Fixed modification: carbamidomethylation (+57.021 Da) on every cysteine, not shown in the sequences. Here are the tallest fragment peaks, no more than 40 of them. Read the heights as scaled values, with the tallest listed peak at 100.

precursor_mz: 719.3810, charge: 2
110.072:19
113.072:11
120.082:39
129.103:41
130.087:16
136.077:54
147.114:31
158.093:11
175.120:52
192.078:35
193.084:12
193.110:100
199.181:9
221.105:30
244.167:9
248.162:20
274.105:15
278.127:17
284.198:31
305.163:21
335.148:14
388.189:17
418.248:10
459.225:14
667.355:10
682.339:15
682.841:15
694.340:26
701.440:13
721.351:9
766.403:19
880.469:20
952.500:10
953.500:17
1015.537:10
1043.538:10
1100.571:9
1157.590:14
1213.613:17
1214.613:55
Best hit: NDRPALVNYFTK
Conf.: 90%
Mods: none
Chemical formula: C65H100N18O19
Theoretical neutral mass: 1436.7412 Da
Precursor error: +4.3 ppm
Explained intensity: 31%
Bonds covered: 5 of 11
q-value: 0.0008
Organism: Candida albicans
Order taken from the database: N1-L6, V7-N8
Annotation: 120.082 = immonium F; 129.103 = y1-H2O+; 130.087 = y1-NH3+; 136.077 = immonium Y; 147.114 = y1+; 248.162 = y2+; 284.198 = ALV internal; 667.355 = b6+; 880.469 = b8+; 1015.537 = a9+; 1043.538 = b9+

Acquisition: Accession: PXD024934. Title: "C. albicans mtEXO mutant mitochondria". Source species: Candida albicans. Sample details: material: isolated mitochondria; extract: FASP trypsin digest. The proteins had been digested by trypsin. Instrument used: LTQ Orbitrap Elite. Fragmentation used: HCD.